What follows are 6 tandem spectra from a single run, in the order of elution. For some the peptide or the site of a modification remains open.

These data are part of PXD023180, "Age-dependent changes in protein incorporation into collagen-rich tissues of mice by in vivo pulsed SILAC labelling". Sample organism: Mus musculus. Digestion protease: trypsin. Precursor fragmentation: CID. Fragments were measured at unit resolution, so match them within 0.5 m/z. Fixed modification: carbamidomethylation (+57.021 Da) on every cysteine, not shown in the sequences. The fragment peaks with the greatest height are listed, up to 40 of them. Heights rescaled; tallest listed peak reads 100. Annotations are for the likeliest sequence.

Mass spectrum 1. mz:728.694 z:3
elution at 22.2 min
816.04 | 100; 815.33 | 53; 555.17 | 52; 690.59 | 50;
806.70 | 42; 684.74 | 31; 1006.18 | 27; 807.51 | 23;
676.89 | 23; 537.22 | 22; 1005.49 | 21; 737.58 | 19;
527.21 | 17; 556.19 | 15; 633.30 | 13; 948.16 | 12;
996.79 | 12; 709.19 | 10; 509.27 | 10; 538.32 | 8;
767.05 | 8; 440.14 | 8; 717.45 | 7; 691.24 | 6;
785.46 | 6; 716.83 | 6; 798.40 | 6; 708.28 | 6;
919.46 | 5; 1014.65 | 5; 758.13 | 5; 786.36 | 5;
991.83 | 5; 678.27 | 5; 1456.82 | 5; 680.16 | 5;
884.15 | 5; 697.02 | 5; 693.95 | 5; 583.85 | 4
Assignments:
y12++	633.30
y15++ +GPI	767.05
y16++ +P	815.33
y17++ +H	884.15
b6+	555.17
b8+ +PG	709.19
b10+ +PI	919.46
b21++	1005.49
b8-H2O+	691.24
a6+	527.21
b12++ or b6-H2O+	537.22
b21-H2O++ or b21-NH3++	996.79
b6+ M+1	556.19
Rank 1: DGTSGHPGPIGPP[Oxidation]GPRGNRGER
Conf.: 35%

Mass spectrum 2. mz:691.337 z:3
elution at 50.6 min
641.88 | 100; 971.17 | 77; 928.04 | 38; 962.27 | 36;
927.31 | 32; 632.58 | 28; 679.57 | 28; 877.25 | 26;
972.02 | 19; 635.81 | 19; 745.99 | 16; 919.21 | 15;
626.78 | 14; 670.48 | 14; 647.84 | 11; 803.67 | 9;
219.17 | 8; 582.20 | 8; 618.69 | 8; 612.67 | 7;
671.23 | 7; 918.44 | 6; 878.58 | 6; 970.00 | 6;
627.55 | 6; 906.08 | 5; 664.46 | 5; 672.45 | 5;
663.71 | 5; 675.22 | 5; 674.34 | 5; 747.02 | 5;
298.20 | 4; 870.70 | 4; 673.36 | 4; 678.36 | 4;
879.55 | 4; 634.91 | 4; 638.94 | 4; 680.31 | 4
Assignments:
y2+ +SI	219.17
y5+ +DM[Oxidation]T	582.20
b2+ +YK[Label:13C(6)]	298.20
b11++	632.58
b13++ +LN	745.99
b14++ +D	803.67
b15++ +M[Oxidation]	877.25
b16++ +T	927.31
b17++ +S	971.17
b17+++	647.84
y6-H2O+	678.36
b16-H2O++	918.44
b17-H2O++	962.27
a6+	670.48
Rank 1: YK[Label:13C(6)]AISEELDHALNDM[Oxidation]TSI
Conf.: 85%
PTMs: a heavy SILAC label on K2 and oxidation on M15; Formula: C82[13C]6H140N22O33S; Species: Mus musculus

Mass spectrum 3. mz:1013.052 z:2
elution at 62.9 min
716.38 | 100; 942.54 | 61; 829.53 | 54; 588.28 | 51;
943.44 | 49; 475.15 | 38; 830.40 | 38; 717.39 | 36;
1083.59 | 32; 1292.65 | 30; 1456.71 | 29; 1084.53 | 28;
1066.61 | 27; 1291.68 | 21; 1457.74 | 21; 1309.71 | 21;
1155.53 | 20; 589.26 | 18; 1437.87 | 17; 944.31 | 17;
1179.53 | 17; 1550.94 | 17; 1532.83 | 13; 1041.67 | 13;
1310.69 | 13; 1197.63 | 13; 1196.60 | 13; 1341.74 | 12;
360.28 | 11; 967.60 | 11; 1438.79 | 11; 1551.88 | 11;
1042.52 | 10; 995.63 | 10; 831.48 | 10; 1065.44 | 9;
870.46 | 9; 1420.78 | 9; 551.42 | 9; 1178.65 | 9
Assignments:
y3+ +NAR	360.28
y4+ +D	475.15
y5+ +I	588.28
y6+ +Q	716.38
y7+ +L	829.53
y8+ +L	942.54
y9+ +V	1041.67
y10+ +N	1155.53
y12+ +N[Deamidated]A	1341.74
y13+ +D	1456.71
b9+	870.46
b11+ +NV	1083.59
b12+ +L	1196.60
b13+ +L	1309.71
b14+ +Q	1437.87
b15+ +I	1550.94
b6-H2O+	551.42
b11-NH3+	1066.61
b12-H2O+	1178.65
b13-H2O+	1291.68
b14-NH3+	1420.78
b15-H2O+	1532.83
y5+ M+1	589.26
y6+ M+1	717.39
y9+ M+1	1042.52
b11+ M+1	1084.53
b13+ M+1	1310.69
b14+ M+1	1438.79
y13+ M+1	1457.74
b15+ M+1	1551.88
Rank 1: ILAATVDN[Deamidated]ANVLLQIDNAR
Conf.: 95%
PTMs: deamidation on N8; Formula: C87H149N25O30; Species: Mus musculus

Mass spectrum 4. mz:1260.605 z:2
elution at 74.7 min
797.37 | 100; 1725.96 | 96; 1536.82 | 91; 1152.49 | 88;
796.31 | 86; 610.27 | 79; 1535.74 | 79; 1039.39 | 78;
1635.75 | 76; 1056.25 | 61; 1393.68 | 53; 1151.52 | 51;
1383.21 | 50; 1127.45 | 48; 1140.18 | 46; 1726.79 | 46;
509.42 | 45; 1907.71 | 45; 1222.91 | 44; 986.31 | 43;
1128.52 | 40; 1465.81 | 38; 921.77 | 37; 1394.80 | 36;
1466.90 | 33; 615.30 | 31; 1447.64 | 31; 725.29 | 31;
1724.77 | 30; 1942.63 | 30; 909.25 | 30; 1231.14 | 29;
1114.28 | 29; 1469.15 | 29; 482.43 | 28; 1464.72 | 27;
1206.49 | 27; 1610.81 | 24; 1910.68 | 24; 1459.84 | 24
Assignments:
y5+	509.42
y6+ +T	610.27
y7+ +D	725.29
y8+ +A	796.31
y9+ +I	909.25
y11+ +LE	1151.52
y13+ +EI	1393.68
y14+ +A	1464.72
y15+ +A	1535.74
b11+	1127.45
b16+	1724.77
b18+ +AD	1910.68
b10-NH3+ or y20++	1039.39
b11+ M+1	1128.52
y13+ M+1	1394.80
y15+ M+1	1536.82
Rank 1: DQAQEDAQVAAEILEIADTPSGDK[Label:13C(6)]
Conf.: 90%
PTMs: a heavy SILAC label on K24; Formula: C98[13C]6H168N28O44; Species: Mus musculus

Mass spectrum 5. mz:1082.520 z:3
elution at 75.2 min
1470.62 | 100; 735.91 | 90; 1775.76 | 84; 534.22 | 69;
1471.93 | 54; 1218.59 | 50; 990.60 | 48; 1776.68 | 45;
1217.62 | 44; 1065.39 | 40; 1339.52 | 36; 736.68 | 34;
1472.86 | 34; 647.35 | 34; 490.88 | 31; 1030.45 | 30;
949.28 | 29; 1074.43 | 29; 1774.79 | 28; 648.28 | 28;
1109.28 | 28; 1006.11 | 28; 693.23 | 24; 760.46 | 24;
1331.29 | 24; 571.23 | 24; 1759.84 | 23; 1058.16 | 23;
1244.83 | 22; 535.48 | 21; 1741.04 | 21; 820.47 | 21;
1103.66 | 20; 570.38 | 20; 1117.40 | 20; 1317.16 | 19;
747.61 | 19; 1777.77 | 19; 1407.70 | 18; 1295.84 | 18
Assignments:
y4+	534.22
y5+ +L	647.35
y6+ +L	760.46
y8+ +TQ[Deamidated]	990.60
y9+ +L	1103.66
y10+ +D	1218.59
y13+ +PGV	1471.93
y20++	1109.28
y23++ +GDV	1244.83
b5+	570.38
b17+	1774.79
b28++	1470.62
y13+ M+1	1472.86
Rank 1: DLQNVSTGDVNVEM[Oxidation]NAAPGVDLTQ[Deamidated]LLNNMR
Conf.: 80%

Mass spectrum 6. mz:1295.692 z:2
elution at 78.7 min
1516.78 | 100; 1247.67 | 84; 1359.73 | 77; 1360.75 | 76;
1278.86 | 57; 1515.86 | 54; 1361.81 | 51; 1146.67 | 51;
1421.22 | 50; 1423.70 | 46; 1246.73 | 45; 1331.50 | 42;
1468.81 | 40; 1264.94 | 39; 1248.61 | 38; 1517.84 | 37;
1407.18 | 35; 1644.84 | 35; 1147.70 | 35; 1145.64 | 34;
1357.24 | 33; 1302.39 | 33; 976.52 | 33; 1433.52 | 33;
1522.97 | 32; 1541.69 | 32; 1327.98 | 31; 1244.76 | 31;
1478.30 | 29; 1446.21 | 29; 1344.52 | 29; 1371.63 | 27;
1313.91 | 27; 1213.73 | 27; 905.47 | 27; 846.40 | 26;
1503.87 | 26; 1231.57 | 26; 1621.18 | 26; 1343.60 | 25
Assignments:
y7+	846.40
y10+ +GLE	1145.64
y11+ +T	1246.73
y12+ +I	1359.73
y14+ +GV	1515.86
y15+ +Q[Deamidated]	1644.84
b11+	1231.57
b11-H2O+	1213.73
y12+ M+1	1360.75
Rank 1: YATQLQQIQ[Deamidated]GVITGLETQLSELR
Conf.: 50%
Next best: YATQLQQIQGVITGLETQ[Deamidated]LSELR (prob. 5%); YATQLQQ[Deamidated]IQGVITGLETQLSELR (prob. 5%); YATQLQ[Deamidated]QIQGVITGLETQLSELR (prob. 5%)